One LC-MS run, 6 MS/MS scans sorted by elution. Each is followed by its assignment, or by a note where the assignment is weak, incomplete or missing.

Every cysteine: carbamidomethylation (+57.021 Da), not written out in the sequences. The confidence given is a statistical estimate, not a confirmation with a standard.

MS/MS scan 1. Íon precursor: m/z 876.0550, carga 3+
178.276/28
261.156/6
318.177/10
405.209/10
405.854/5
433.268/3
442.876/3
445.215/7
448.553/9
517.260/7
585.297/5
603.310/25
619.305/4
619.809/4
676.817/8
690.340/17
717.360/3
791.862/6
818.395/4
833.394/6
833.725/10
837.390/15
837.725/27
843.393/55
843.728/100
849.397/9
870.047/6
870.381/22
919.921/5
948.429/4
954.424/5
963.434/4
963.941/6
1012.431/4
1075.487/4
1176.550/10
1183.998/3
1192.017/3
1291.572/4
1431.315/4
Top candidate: RSSNPPARSQSS(ph)DTEQQSPTSGGGK [0.35] / RSSNPPARSQS(ph)SDTEQQSPTSGGGK [0.30] / RSSNPPARS(ph)QSSDTEQQSPTSGGGK [0.25]
Same sequence; the site is what is uncertain.
Taxon: Homo sapiens
Peak identities (first sequence):
178.276/28 ?
261.156/6 y3
318.177/10 y4
405.209/10 y5
405.854/5 ?
433.268/3 ?
442.876/3 ?
445.215/7 b4
448.553/9 ?
517.260/7 ?
585.297/5 y7-H2O
603.310/25 y7
619.305/4 b12-H3PO4++
619.809/4 b12-H3PO4++ isotope
676.817/8 b13-H3PO4++
690.340/17 y8
717.360/3 ?
791.862/6 b15-H3PO4++
818.395/4 y9
833.394/6 ?
833.725/10 ?
837.390/15 ?
837.725/27 ?
843.393/55 p-H3PO4+++
843.728/100 p-H3PO4+++ isotope
849.397/9 ?
870.047/6 p-H2O+++
870.381/22 p-NH3+++
919.921/5 b17-H3PO4++
948.429/4 ?
954.424/5 ?
963.434/4 b18-H3PO4++
963.941/6 b18-H3PO4++ isotope
1012.431/4 b18++
1075.487/4 ?
1176.550/10 y12
1183.998/3 ?
1192.017/3 y23++
1291.572/4 y13
1431.315/4 ?

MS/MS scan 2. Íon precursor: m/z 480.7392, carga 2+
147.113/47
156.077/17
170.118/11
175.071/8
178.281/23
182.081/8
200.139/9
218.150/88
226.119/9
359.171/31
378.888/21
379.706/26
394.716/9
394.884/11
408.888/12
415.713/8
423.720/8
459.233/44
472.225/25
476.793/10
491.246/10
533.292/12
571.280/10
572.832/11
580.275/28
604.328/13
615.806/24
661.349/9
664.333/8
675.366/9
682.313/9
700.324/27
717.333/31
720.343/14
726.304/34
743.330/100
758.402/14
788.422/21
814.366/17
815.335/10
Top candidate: not identified

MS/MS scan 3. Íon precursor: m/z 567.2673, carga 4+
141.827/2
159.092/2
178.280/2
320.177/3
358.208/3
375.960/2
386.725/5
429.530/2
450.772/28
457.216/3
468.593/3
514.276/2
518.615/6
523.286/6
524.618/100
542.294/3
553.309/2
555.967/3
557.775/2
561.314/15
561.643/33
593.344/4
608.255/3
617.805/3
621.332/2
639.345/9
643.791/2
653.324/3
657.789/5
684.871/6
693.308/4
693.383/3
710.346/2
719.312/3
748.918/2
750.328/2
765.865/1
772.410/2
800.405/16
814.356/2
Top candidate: NRADHRSS(ph)PNVANQPPSPGGK [0.70] / NRADHRS(ph)SPNVANQPPSPGGK [0.15]
Same sequence; the site is what is uncertain.
Peak identities (first sequence):
141.827/2 ?
159.092/2 ?
178.280/2 ?
320.177/3 y7++
358.208/3 y4
375.960/2 ?
386.725/5 ?
429.530/2 ?
450.772/28 ?
457.216/3 b4
468.593/3 ?
514.276/2 ?
518.615/6 ?
523.286/6 ?
524.618/100 ?
542.294/3 y6
553.309/2 ?
555.967/3 ?
557.775/2 ?
561.314/15 ?
561.643/33 ?
593.344/4 ?
608.255/3 b10++
617.805/3 ?
621.332/2 y7-H2O
639.345/9 y7
643.791/2 ?
653.324/3 ?
657.789/5 b11++
684.871/6 ?
693.308/4 b12++
693.383/3 ?
710.346/2 ?
719.312/3 ?
748.918/2 ?
750.328/2 b13++
765.865/1 ?
772.410/2 ?
800.405/16 ?
814.356/2 b14++

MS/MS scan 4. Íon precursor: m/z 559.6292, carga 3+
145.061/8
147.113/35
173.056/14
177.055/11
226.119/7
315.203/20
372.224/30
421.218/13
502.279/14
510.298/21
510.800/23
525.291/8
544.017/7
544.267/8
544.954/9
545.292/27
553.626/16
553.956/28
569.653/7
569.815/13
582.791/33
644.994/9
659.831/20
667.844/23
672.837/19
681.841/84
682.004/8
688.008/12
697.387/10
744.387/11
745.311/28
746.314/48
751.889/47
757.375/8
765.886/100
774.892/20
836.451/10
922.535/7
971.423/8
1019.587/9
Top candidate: (carb)-EAVREGRPPEPTPAK [0.35] / something else [0.65]
Peak identities:
145.061/8 a1
147.113/35 y1
173.056/14 b1
177.055/11 ?
226.119/7 ?
315.203/20 y3
372.224/30 ?
421.218/13 b7++
502.279/14 y14+++
510.298/21 ?
510.800/23 ?
525.291/8 y10++
544.017/7 ?
544.267/8 ?
544.954/9 ?
545.292/27 ?
553.626/16 p-H2O+++
553.956/28 p-NH3+++
569.653/7 ?
569.815/13 ?
582.791/33 b10++
644.994/9 ?
659.831/20 ?
667.844/23 ?
672.837/19 b12-H2O++
681.841/84 b12++
682.004/8 ?
688.008/12 ?
697.387/10 ?
744.387/11 ?
745.311/28 ?
746.314/48 ?
751.889/47 ?
757.375/8 b14-NH3++
765.886/100 b14++
774.892/20 ?
836.451/10 y8
922.535/7 ?
971.423/8 ?
1019.587/9 ?

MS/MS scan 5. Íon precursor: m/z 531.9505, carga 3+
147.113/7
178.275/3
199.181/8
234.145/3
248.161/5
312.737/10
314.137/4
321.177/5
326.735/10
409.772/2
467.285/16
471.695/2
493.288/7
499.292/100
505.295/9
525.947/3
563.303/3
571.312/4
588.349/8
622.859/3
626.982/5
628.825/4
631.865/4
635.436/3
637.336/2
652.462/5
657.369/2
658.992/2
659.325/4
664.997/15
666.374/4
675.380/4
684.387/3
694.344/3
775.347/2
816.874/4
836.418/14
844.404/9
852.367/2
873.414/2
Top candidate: RRILIPS(ph)DIESSK [0.98]
Theoretical neutral mass: 1592.8287 Da; Bonds covered: 5 of 12; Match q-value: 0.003; Taxon: Homo sapiens
Peak identities:
147.113/7 y1
178.275/3 ?
199.181/8 ?
234.145/3 y2
248.161/5 ?
312.737/10 ?
314.137/4 ?
321.177/5 y3
326.735/10 b5++
409.772/2 b7-H3PO4++
467.285/16 b8-H3PO4++
471.695/2 y8++
493.288/7 ?
499.292/100 p-H3PO4+++
505.295/9 ?
525.947/3 p-H2O+++
563.303/3 y5
571.312/4 ?
588.349/8 b10-H3PO4++
622.859/3 ?
626.982/5 ?
628.825/4 b10-NH3++
631.865/4 b11-H3PO4++
635.436/3 b5-NH3
637.336/2 b10++
652.462/5 b5
657.369/2 ?
658.992/2 ?
659.325/4 ?
664.997/15 ?
666.374/4 ?
675.380/4 b12-H3PO4++
684.387/3 ?
694.344/3 ?
775.347/2 ?
816.874/4 ?
836.418/14 ?
844.404/9 y8-H3PO4
852.367/2 ?
873.414/2 ?

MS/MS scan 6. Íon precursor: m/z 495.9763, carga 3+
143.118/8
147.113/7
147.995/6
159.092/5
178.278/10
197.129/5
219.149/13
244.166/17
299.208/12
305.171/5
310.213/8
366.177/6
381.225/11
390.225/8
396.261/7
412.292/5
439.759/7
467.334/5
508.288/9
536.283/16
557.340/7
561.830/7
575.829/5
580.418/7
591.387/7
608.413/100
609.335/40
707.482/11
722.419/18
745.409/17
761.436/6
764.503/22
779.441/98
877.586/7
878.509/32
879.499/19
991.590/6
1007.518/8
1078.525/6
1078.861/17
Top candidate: KGIPVLVGLLDHPK [0.99]
Theoretical neutral mass: 1484.9079 Da; Bonds covered: 10 of 13; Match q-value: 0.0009; Taxon: Homo sapiens
Peak identities:
143.118/8 ?
147.113/7 y1
147.995/6 ?
159.092/5 ?
178.278/10 ?
197.129/5 int PV
219.149/13 ?
244.166/17 y2
299.208/12 b3
305.171/5 y5++
310.213/8 int IPV
366.177/6 int LDH
381.225/11 y3
390.225/8 y7++
396.261/7 b4
412.292/5 ?
439.759/7 y8++
467.334/5 ?
508.288/9 ?
536.283/16 ?
557.340/7 ?
561.830/7 ?
575.829/5 ?
580.418/7 a6
591.387/7 b6-NH3
608.413/100 b6
609.335/40 y5
707.482/11 b7
722.419/18 y6
745.409/17 ?
761.436/6 y7-H2O
764.503/22 b8
779.441/98 y7
877.586/7 b9
878.509/32 y8
879.499/19 ?
991.590/6 y9
1007.518/8 ?
1078.525/6 ?
1078.861/17 ?

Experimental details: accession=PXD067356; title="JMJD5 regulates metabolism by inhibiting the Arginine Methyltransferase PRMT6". Species in the dataset: Homo sapiens and Mus musculus. Sample details: genotype: JMJD5 catalytically dead mutant. Digestion enzyme: trypsin. Acquisition details: instrument Orbitrap Fusion Lumos, fragmentation HCD.